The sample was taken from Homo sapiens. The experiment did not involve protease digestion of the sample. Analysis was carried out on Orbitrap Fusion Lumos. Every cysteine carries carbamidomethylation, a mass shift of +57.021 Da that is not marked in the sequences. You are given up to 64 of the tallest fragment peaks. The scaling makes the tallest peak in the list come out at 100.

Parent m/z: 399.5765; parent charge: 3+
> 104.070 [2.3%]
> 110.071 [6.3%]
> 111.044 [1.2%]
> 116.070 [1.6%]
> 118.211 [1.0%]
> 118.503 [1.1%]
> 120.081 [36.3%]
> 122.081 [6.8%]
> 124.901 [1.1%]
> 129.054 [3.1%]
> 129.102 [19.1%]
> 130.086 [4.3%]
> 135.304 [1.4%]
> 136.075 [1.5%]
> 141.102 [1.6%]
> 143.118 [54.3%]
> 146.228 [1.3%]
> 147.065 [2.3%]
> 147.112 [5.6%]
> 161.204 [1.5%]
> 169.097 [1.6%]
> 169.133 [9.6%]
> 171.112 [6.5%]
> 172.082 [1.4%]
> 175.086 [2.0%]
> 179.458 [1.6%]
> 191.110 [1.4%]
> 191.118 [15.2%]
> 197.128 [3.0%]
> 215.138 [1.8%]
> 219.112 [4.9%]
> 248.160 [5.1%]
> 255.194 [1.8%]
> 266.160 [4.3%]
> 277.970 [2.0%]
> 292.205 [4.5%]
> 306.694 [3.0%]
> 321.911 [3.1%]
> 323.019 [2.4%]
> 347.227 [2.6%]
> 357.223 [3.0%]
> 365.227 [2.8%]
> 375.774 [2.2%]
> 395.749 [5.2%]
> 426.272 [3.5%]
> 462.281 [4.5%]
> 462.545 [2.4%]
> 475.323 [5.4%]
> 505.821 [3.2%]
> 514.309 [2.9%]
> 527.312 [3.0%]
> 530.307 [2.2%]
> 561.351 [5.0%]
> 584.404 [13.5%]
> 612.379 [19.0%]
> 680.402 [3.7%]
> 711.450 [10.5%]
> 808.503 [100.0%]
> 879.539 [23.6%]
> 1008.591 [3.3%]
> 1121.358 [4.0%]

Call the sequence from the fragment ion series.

Since the precursor at m/z 399.5765 has charge 3+, its neutral mass is 1195.708 Da.

y ions read from the C-terminal end; the starting point is water plus a proton (19.018):
y1 147.112: +128.094 = K
y2 248.160: +101.048 = T
y3 347.227: +99.067 = V
y4 475.323: +128.096 = K
y5 612.379: +137.056 = H
y6 711.450: +99.071 = V
y7 808.503: +97.053 = P
y8 879.539: +71.036 = A
MH+ minus the last y ion: 317.18 = a stretch of undetermined residues

Sequence with mass gaps: {317.18}APVHKVTK.

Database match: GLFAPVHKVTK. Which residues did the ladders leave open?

GLF accounts for the 317.18 gap (calc. 317.174).
The peptide's calculated mass is 1195.708 Da.

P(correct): 0.99
Labelled peaks: 110.071 H immonium | 116.070 y2-NH3^2 | 120.081 F immonium | 129.102 y1-H2O | 130.086 y1-NH3 | 141.102 internal-AP-CO | 143.118 a2 | 147.112 y1 | 169.097 internal-AP | 169.133 internal-PV-CO | 171.112 b2 | 191.118 internal-FA-CO | 197.128 internal-PV | 219.112 internal-FA | 248.160 y2 | 266.160 internal-HK | 306.694 y5^2 | 347.227 y3 | 365.227 internal-VHK | 395.749 y7-H2O^2 | 462.281 internal-PVHK | 475.323 y4 | 561.351 internal-PVHKV | 612.379 y5 | 711.450 y6 | 808.503 y7 | 879.539 y8 | 1008.591 y9-H2O